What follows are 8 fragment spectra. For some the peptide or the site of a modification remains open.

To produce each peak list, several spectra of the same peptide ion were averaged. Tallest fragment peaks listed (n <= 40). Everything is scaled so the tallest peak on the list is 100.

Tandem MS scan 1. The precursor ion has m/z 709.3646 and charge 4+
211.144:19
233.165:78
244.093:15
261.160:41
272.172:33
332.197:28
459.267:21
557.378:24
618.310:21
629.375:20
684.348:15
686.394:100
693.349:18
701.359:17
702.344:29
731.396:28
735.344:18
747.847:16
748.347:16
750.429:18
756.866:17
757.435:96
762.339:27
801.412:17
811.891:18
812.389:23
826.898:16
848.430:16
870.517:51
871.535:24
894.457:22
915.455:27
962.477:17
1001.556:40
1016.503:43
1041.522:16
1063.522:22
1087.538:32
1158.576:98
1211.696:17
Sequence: VN[Deamidated]SHN[Deamidated]GEELRGYHKPIMLAGGIGNIR
Posterior probability: 90%
Peak annotations:
459.267,y4
629.375,y6
686.394,y7
693.349,b18+++
757.435,y8
812.389,b14++
870.517,y9
1001.556,y10
1211.696,y12

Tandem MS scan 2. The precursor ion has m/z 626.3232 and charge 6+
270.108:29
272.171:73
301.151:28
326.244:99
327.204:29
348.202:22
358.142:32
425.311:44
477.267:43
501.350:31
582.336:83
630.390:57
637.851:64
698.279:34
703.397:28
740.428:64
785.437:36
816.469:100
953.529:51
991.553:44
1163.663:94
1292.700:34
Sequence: VILVNSNPATIMTDPEMADATYIEPIHWEVVRK
Posterior probability: 90%
Peak annotations:
301.151,internal-VNS
326.244,b3
327.204,internal-LVN
348.202,internal-PIH
358.142,internal-PEM
425.311,b4
477.267,y7++
501.350,y4
582.336,y9++
630.390,y5
637.851,y10-H2O++
703.397,y11++
740.428,b7
816.469,y6
953.529,y7
991.553,b10-H2O
1163.663,y9
1292.700,y10

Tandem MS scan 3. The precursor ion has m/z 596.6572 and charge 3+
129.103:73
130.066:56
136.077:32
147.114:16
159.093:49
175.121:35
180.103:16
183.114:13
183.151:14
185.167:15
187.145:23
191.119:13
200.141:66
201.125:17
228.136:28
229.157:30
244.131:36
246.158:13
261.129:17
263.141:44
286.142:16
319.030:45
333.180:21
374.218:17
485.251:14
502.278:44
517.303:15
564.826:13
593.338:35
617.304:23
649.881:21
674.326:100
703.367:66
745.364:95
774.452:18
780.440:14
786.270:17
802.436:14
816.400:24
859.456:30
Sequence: VEKITLNMGVGEAIADK
Posterior probability: 90%
Peak annotations:
129.103,y1-H2O
147.114,y1
201.125,a2
244.131,y2-H2O
333.180,y3
517.303,y5
703.367,y7
780.440,y15++
802.436,y8
859.456,y9

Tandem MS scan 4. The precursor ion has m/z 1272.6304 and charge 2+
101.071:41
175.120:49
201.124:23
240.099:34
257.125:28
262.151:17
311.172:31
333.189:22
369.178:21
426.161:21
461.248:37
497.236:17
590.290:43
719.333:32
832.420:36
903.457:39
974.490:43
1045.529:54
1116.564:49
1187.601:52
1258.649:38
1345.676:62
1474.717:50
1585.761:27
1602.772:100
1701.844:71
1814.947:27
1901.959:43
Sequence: VTQQN[Deamidated]ASLVQESAAAAAALEEQASR
Posterior probability: 99%
Peak annotations:
101.071,Imm-Q
175.120,y1
201.124,b2
257.125,internal-QQ
262.151,y2
311.172,b3-H2O
333.189,y3
461.248,y4
590.290,y5
719.333,y6
832.420,y7
903.457,y8
974.490,y9
1045.529,y10
1116.564,y11
1187.601,y12
1258.649,y13
1345.676,y14
1474.717,y15
1585.761,y16-NH3
1602.772,y16
1701.844,y17
1901.959,y19

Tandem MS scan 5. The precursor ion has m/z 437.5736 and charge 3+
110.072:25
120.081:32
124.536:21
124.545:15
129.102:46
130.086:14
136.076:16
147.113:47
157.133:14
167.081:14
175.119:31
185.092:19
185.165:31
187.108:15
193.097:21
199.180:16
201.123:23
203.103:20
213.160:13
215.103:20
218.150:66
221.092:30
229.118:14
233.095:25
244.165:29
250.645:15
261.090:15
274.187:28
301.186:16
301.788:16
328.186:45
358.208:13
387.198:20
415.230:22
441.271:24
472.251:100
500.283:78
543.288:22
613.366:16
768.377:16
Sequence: VDILVNNAGGGGPK
Posterior probability: 99%
Peak annotations:
129.102,y1-H2O
130.086,y1-NH3
147.113,y1
187.108,a2
215.103,b2
244.165,y2
301.186,y3
328.186,b3
358.208,y4
415.230,y5
441.271,b4
472.251,y6
543.288,y7

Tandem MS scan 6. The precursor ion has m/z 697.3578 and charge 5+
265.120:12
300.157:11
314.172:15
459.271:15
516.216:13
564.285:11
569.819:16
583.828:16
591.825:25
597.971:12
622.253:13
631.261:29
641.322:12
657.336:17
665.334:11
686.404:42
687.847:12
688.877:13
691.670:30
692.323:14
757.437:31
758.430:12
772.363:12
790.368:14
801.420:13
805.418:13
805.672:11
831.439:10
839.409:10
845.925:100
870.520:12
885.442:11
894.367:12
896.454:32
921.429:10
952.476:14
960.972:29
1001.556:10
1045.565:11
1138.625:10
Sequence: TYEEKVNSHNGEELRGYHKPIMLAGGIGNIR
Posterior probability: 60%
Peak annotations:
265.120,b2
459.271,y4
686.404,y7
757.437,y8
758.430,y8 iso1
870.520,y9
1001.556,y10

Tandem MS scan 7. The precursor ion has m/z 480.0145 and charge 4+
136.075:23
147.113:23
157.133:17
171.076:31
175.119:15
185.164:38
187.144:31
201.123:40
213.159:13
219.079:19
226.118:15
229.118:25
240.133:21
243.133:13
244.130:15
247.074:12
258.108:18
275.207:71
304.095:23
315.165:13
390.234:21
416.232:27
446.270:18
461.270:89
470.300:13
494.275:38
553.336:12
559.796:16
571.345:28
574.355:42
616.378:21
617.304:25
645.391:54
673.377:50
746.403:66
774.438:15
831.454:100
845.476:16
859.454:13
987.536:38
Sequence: VEKITLN[Deamidated]MGVGEAIADKK
Posterior probability: 99%
Peak annotations:
147.113,y1
201.123,a2
219.079,internal-N[Deamidated]M-CO
229.118,b2
244.130,internal-DK
247.074,internal-N[Deamidated]M
258.108,internal-GEA
275.207,y2
304.095,internal-N[Deamidated]MG
315.165,internal-ADK
390.234,y3
416.232,y8++
461.270,y4
470.300,b4
553.336,b5-H2O
559.796,y11++
571.345,b5
574.355,y5
617.304,y12++
645.391,y6
774.438,y7
831.454,y8

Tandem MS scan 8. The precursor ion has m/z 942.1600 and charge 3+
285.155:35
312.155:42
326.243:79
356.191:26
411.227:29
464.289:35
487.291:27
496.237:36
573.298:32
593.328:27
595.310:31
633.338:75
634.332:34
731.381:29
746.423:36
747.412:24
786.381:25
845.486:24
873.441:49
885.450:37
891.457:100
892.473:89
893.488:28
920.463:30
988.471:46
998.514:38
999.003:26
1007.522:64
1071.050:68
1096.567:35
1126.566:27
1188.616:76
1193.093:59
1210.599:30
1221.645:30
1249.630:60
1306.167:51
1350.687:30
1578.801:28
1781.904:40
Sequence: VLLLDEPTN[Deamidated]HLDIETIDWLEGFLK
Posterior probability: 90%
Peak annotations:
326.243,b3
464.289,y4
593.328,y5
892.473,y7
893.488,y7 iso1
1007.522,y8
1221.645,y10
1350.687,y11
1578.801,y13

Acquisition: Sample organism: Escherichia coli. Fragmentation technique: HCD.